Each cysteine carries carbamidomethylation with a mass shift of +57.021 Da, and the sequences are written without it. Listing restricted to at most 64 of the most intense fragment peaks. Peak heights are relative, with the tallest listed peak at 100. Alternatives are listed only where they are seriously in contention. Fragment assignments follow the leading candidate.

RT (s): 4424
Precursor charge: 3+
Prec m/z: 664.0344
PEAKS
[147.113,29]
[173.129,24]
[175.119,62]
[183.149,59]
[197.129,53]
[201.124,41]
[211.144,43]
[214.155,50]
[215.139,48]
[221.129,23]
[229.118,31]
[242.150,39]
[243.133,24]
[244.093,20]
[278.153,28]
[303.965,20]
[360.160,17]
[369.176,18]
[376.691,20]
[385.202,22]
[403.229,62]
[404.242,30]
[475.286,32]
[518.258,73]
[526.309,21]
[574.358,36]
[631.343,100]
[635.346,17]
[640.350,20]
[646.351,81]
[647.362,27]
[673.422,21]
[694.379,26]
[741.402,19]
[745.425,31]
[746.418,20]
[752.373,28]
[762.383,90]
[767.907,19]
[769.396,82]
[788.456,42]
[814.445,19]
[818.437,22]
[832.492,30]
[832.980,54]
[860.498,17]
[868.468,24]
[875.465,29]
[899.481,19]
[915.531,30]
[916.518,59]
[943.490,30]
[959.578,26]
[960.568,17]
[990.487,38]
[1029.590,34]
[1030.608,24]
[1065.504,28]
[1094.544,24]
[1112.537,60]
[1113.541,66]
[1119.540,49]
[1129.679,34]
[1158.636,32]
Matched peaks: 147.113 (y1 +K) | 475.286 (y4 +AKE) | 574.358 (y5 +V) | 673.422 (y6 +V) | 788.456 (y7 +D) | 916.518 (y8 +Q) | 1029.590 (y9 +L) | 1158.636 (y10 +E) | 694.379 (y12^2 +TQ) | 767.907 (y13^2 +F) | 818.437 (y14^2 +T) | 242.150 (b2 +QL) | 899.481 (y8-17) | 635.346 (y11-17^2) | 814.445 (b7-18) | 943.490 (b8-18) | 214.155 (a2)
Top candidate: QLITFTQELQDVVAKEK [near certain, 99%]
Mods: none
Formula: C89H148N22O29
Monoisotopic mass: 1989.0783 Da
Precursor mass error: +1.6 ppm
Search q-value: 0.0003
Protein: Titin (Ttn, A2ASS6)
Position in protein: 2178-2194
Residues the ladder does not order: Q1-L2, T6-Q7, A14-E16

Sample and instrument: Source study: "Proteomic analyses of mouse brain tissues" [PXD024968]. Species of origin: Mus musculus. Enzyme: trypsin. Fragmentation was carried out by HCD, with Q Exactive HF as the instrument.